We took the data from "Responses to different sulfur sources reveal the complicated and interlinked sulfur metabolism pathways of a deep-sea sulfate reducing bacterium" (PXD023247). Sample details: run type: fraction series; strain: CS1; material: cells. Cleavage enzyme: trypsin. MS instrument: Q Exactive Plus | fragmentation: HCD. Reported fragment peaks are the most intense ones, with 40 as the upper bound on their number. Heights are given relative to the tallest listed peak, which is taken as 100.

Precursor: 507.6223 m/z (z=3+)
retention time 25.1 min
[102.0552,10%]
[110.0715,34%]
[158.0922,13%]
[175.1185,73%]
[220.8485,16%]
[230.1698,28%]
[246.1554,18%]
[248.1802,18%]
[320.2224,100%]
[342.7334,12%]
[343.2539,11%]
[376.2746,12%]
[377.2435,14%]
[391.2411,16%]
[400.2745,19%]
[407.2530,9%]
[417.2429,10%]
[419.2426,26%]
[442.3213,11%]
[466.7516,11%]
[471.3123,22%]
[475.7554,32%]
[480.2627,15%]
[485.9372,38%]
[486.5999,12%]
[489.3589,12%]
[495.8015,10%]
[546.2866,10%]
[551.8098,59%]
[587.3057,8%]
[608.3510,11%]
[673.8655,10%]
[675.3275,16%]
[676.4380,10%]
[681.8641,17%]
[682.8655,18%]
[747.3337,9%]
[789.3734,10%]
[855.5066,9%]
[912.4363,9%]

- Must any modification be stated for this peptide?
  Yes, it carries a TMT 6/10/11-plex tag on the N-terminus and a TMT 6/10/11-plex tag on K4.

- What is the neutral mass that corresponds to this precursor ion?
  The expression (m/z − 1.00728) × 3 evaluates to 1519.845 Da.

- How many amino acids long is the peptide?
  Residues: 9.

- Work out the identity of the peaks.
  175.1185 y1; 419.2426 y3; 495.8015 y6++; 551.8098 b6++; 608.3510 b7++; 673.8655 b8++; 158.0922 y1-NH3; 230.1698 intact tag

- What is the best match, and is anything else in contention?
  #1 (tmt)-DADK(tmt)VDIMR [95%]

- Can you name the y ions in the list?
  y1, y3 and y6.

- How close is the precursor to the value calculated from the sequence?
  The m/z should be 507.6217 in theory, so the error is +1.1 ppm.